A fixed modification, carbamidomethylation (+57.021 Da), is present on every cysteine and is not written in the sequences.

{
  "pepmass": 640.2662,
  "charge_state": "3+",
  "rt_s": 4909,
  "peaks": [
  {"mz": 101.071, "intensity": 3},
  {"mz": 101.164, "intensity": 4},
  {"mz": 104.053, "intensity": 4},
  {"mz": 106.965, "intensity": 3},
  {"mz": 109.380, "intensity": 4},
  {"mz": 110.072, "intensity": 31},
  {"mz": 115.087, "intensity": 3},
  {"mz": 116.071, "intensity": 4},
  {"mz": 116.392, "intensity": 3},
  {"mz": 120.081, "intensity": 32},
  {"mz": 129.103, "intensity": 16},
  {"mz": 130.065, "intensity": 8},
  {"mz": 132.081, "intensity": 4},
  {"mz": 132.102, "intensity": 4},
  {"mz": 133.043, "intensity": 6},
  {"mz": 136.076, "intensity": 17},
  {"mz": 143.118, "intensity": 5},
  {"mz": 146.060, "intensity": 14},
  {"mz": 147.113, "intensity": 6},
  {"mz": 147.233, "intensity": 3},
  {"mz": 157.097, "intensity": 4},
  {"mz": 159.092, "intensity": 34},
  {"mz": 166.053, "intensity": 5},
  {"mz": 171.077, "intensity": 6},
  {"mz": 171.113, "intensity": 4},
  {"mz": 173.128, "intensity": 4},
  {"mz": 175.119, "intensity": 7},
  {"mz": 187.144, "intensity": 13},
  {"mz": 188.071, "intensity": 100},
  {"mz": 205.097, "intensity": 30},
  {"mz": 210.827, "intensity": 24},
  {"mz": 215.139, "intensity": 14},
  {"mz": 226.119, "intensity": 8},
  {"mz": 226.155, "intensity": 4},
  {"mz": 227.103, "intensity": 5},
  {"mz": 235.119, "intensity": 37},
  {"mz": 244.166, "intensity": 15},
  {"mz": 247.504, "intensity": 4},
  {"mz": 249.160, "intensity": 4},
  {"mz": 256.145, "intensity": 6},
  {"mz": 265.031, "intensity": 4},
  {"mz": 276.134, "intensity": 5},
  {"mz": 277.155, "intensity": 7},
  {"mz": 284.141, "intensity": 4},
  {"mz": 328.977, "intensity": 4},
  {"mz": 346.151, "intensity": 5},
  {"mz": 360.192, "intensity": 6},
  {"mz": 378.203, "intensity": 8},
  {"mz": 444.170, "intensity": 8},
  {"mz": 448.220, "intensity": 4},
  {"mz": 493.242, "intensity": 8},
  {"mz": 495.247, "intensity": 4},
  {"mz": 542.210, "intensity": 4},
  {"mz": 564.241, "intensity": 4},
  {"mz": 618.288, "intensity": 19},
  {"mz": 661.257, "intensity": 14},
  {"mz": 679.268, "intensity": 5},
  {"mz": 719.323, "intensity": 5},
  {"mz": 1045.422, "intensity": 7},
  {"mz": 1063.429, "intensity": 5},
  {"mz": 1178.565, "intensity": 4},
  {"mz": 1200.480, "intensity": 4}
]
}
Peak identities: immonium H at 110.07 | immonium C(cam) at 133.04 | immonium W at 159.09 | y1 at 205.10 | b2 at 235.12 | y2 at 276.13 | b3-H2O at 346.15 | PWC internal at 444.17 | PEAED internal at 542.21 | b5 at 564.24 | b6-H2O at 661.26 | b6 at 679.27 | b10-H2O at 1045.42 | b10 at 1063.43 | b11 at 1200.48
Suggested sequence: HPEAEDPSAEHPWCAW
Est. probability: 90%
Competing matches: n/a
Mods: only the fixed ones
Elemental formula: C85H111N23O27S
Monoisotopic mass: 1917.7740 Da
Precursor mass error: +1.4 ppm
Residues the ladder does not order: H1-P2, E3-E5, P7-E10, P12-C14

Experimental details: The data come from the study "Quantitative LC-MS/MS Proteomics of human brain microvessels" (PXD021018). The origin of the sample is Homo sapiens. Recorded for this sample: material: brain microvessels; extract: tryptic peptides (FASP). The protein sample was treated with trypsin for digestion. Recorded with HCD fragmentation (instrument: Q Exactive HF).